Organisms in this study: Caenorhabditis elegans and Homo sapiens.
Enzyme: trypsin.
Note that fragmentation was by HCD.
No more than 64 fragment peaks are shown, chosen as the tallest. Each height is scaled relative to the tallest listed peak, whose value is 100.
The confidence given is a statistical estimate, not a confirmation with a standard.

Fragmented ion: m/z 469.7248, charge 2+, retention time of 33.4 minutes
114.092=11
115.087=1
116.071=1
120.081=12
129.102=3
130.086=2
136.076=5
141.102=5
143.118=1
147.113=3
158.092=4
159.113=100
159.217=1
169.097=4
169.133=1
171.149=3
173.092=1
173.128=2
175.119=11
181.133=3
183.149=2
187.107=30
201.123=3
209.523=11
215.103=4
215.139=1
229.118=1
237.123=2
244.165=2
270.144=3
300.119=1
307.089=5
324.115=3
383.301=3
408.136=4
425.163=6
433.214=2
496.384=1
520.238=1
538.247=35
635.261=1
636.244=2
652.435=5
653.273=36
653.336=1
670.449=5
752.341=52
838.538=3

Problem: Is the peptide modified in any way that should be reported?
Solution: Yes. The peptide carries the following: methylthio (MMTS) blocking on C7.

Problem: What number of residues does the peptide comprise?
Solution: 8 residues long.

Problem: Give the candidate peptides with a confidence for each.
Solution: SVVDLTC[Methylthio]R
Posterior probability: 99%

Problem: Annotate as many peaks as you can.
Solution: y1-NH3 (158.09), a2 (159.11), b2-H2O (169.10), y1 (175.12), b2 (187.11), int(DL-CO) (201.12), int(VD) (215.10), int(LT) (215.14), int(DL) (229.12), y2-NH3 (307.09), y2 (324.12), y3-NH3 (408.14), y3 (425.16), y4-H2O (520.24), y4 (538.25), y5-H2O (635.26), y5-NH3 (636.24), y5 (653.27), y6 (752.34)

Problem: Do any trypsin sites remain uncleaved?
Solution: Missed cleavages: none.

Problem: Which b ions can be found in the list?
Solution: b2.

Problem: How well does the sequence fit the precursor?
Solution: A theoretical m/z of 469.7253 puts the error at -1.1 ppm.

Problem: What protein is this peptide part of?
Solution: Glyceraldehyde-3-phosphate dehydrogenase (GAPDH, P04406, Homo sapiens), residues 241 to 248; the same sequence is also encoded elsewhere (other genes: 1).